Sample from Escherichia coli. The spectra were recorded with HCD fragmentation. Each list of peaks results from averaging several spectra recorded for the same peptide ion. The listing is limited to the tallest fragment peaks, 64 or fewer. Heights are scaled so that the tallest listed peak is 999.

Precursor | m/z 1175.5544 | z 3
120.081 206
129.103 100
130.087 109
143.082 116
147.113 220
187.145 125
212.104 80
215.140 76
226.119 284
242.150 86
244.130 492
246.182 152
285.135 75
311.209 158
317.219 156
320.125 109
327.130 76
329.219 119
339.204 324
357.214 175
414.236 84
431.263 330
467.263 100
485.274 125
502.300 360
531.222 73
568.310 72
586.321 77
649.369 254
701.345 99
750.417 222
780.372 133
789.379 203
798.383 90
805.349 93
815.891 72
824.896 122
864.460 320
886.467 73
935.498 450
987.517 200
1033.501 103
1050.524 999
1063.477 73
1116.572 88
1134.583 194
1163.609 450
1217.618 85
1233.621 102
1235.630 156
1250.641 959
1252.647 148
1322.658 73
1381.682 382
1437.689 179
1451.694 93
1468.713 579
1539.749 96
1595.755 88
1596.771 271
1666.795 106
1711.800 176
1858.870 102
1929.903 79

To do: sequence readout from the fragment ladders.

With m/z 1175.5544 and charge 3+, the precursor has a neutral mass of 3523.641 Da.

Starting from water plus a proton (19.018), the y series reads from the C-terminus:
y1 147.113: +128.095 = K
y2 246.182: +99.069 = V
y3 317.219: +71.037 = A
y4 431.263: +114.044 = N
y5 502.300: +71.037 = A
y6 649.369: +147.069 = F
y7 750.417: +101.048 = T
y8 864.460: +114.043 = N
y9 935.498: +71.038 = A
y10 1050.524: +115.026 = D
y11 1163.609: +113.085 = L/I
y12 1250.641: +87.032 = S
y13 1381.682: +131.041 = M
y14 1468.713: +87.031 = S
y15 1539.749: +71.036 = A
y16 1596.771: +57.022 = G
y17 1711.800: +115.029 = D
y18 1858.870: +147.070 = F
y19 1929.903: +71.033 = A
Interval from the last y ion to the full peptide (MH+): 1594.75 = a stretch that the mass alone does not identify

b ions, from the N-terminus, starting at a proton (1.007):
b2 143.082: +142.075 = perhaps A + A
b3 244.130: +101.048 = T
b4 357.214: +113.084 = L/I
b5 485.274: +128.060 = Q
b6 586.321: +101.047 = T
b7 701.345: +115.024 = D
b9 886.467: +185.122 = a gap consistent with G + K
b10 987.517: +101.050 = T
b11 1134.583: +147.066 = F
b12 1235.630: +101.047 = T
b13 1322.658: +87.028 = S
b14 1437.689: +115.031 = D
b16 1595.755: +158.066 = a gap consistent with A + S, or G + T
b17 1666.795: +71.040 = A

These steps get as far as [142.075]TLQTD[185.122]TFTSD[158.066]AFDGASMSLDANTFANAVK, leaving the gaps open. L = Leu or Ile.

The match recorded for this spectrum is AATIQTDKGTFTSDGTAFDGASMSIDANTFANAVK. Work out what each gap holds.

- AA: calculated 142.074, observed 142.075
- KG: calculated 185.116, observed 185.122
- GT: calculated 158.069, observed 158.066
Total: 3523.641 Da calculated, 3523.641 Da from the precursor.

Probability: 99%
Labelled peaks: 147.113 y(1), 246.182 y(2), 317.219 y(3), 431.263 y(4), 502.300 y(5), 649.369 y(6), 750.417 y(7), 864.460 y(8), 935.498 y(9), 1050.524 y(10), 1163.609 y(11), 1250.641 y(12), 1381.682 y(13), 1468.713 y(14), 1539.749 y(15), 1596.771 y(16), 1711.800 y(17), 1858.870 y(18), 1929.903 y(19), 143.082 b(2), 244.130 b(3), 357.214 b(4), 485.274 b(5), 586.321 b(6), 701.345 b(7), 886.467 b(9), 987.517 b(10), 1134.583 b(11), 1235.630 b(12), 1322.658 b(13), 1437.689 b(14), 1595.755 b(16), 798.383 b(16)++, 1666.795 b(17), 129.103 y(1)-H2O, 130.087 y(1)-NH3, 414.236 y(4)-NH3, 1033.501 y(10)-NH3, 1233.621 y(12)-NH3, 1451.694 y(14)-NH3, 226.119 b(3)-H2O, 339.204 b(4)-H2O, 467.263 b(5)-H2O, 568.310 b(6)-H2O, 1116.572 b(11)-H2O, 1217.618 b(12)-H2O, 789.379 b(16)-H2O++, 824.896 b(17)-H2O++, 329.219 a(4), 187.145 TI-CO internal, 215.140 TI internal, 242.150 IQ internal, 320.125 FDG internal, 120.081 imm(F)